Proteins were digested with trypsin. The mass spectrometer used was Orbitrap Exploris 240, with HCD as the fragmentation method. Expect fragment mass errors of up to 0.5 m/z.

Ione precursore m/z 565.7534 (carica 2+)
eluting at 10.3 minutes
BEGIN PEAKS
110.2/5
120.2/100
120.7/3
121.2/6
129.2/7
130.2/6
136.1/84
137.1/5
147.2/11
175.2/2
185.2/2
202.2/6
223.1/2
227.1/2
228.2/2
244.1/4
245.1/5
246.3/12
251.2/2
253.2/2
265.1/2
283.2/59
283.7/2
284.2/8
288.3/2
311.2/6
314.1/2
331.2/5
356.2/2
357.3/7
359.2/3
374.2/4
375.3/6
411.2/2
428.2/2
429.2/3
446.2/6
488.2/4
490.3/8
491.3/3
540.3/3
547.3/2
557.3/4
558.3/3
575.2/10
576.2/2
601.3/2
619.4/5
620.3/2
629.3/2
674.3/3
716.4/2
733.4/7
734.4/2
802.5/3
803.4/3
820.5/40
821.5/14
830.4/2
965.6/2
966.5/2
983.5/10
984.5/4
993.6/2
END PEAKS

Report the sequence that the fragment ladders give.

From precursor m/z 565.7534 and charge 2+, the neutral mass comes to 1129.492 Da.

The y series goes from the C-terminus, and its starting value is water plus a proton (19.018):
y1 147.2: +128.2 = K/Q
y2 246.3: +99.1 = V
y3 375.3: +129.0 = E
y4 490.3: +115.0 = D
y5 619.4: +129.1 = E
y6 733.4: +114.0 = N
y7 820.5: +87.1 = S
y8 983.5: +163.0 = Y
What is left from the last y ion to MH+: 147.0 = F

FYSNEDEVK matches; calculated mass 1129.493 Da. The ladders do not distinguish K from Q.

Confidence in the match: 0.99
Labelled peaks: 129.2 is y1-H2O | 136.1 is imm. Y | 147.2 is y1 | 228.2 is y2-H2O | 246.3 is y2 | 283.2 is a2 | 311.2 is b2 | 357.3 is y3-H2O | 375.3 is y3 | 490.3 is y4 | 491.3 is y4 iso1 | 601.3 is y5-H2O | 619.4 is y5 | 620.3 is y5 iso1 | 733.4 is y6 | 734.4 is y6 iso1 | 802.5 is y7-H2O | 803.4 is y7-NH3 | 820.5 is y7 | 821.5 is y7 iso1 | 983.5 is y8